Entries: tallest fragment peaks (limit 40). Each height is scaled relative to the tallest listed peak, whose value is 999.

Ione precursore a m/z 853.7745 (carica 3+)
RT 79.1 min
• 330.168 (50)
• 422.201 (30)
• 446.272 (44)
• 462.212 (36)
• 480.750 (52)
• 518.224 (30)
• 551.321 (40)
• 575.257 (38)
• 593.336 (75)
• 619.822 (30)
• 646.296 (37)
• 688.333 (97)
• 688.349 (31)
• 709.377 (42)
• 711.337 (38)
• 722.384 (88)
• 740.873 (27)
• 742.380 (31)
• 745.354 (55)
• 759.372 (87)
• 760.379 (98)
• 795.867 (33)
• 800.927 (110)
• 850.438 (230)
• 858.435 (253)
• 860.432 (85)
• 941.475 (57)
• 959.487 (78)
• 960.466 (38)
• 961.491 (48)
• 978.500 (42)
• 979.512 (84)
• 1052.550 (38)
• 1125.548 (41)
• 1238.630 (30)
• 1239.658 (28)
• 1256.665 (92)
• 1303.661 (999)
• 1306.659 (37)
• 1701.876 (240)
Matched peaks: 1303.661 (y11), 858.435 (b9), 1701.876 (y15), 850.438 (y7), 800.927 (y14^2), 688.333 (b7), 1256.665 (b13), 722.384 (y6), 759.372 (b8), 959.487 (b10), 593.336 (y5), 941.475 (b10-H2O), 480.750 (y8-H2O^2), 330.168 (b3), 961.491 (y8-NH3), 446.272 (y4), 978.500 (y8), 1125.548 (b12-H2O), 575.257 (b6), 518.224 (b5), 1238.630 (b13-H2O)
Peptide matches:
1. ITDMGGIAVTPSIPEVQQEFASLR, probability 99%
Elemental formula: C112H183N29O37S
Mass error: -1.3 ppm
Matched intensity: 77%
Bonds covered: 13 of 23
Species: Flavobacterium johnsoniae
Precursor neutral mass: 2558.302 Da
Specificity: one end was not made by the enzyme
Residues whose order the peaks leave open: I1-D3, M4-G5, P11-I13, P14-V16, A21-R24

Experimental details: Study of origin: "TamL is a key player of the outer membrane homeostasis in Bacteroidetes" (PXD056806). Organism of origin: Flavobacterium johnsoniae. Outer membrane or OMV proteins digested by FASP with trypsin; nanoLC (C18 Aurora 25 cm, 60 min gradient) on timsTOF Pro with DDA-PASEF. Experimental condition: medium: CYE medium. Protein digestion was performed with trypsin. These spectra were measured on timsTOF Pro.